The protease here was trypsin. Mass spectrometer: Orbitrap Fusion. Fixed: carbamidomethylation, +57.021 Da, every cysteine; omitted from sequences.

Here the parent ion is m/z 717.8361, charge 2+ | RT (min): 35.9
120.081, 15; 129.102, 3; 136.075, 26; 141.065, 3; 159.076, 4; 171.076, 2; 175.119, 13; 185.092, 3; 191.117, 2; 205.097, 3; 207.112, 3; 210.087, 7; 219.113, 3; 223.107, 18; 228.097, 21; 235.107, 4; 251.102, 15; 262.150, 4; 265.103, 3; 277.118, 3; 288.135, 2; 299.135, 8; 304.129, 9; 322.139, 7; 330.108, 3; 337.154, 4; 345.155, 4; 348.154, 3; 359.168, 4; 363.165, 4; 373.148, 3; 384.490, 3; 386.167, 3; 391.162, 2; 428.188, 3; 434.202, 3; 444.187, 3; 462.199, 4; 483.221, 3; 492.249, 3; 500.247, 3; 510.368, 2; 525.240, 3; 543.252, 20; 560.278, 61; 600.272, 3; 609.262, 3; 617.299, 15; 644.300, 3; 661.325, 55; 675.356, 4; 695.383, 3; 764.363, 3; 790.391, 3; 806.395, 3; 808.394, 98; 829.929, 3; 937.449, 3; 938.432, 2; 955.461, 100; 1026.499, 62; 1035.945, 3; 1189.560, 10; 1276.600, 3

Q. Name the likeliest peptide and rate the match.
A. GTSYAFFTPSNSR
Certainty: very strong, 99%
Other candidates: none close

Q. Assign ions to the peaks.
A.
- y8, 955.46
- y7, 808.39
- y9, 1026.50
- y5, 560.28
- y6, 661.33
- imm Y, 136.08
- b3-H2O, 228.10
- y5-NH3, 543.25
- internal SY-CO, 223.11
- internal SY, 251.10
- imm F, 120.08
- y1, 175.12
- y10, 1189.56
- internal SYA-H2O, 304.13
- internal PSN, 299.14
- internal SYA, 322.14
- b2, 159.08
- y3-NH3, 359.17
- internal YA, 235.11
- b5-H2O, 462.20
- y2, 262.15
- internal PS, 185.09
- y11, 1276.60
- b2-H2O, 141.07
- internal AF, 219.11
- y6-NH3, 644.30
- y8-H2O, 937.45
- internal YA-CO, 207.11
- internal PSNS, 386.17
- b6-H2O, 609.26
- y8-NH3, 938.43
- b4-H2O, 391.16
- internal AF-CO, 191.12

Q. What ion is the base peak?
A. What appears at m/z 955.461 is y8, namely the last 8 residues (FFTPSNSR), charge 1+.

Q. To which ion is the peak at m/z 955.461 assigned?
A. m/z 955.461 is labelled y8, which refers to the last 8 residues (FFTPSNSR), charge 1+.

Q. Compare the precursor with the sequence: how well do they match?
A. Using the theoretical m/z of 717.8360, one obtains an error of +0.1 ppm.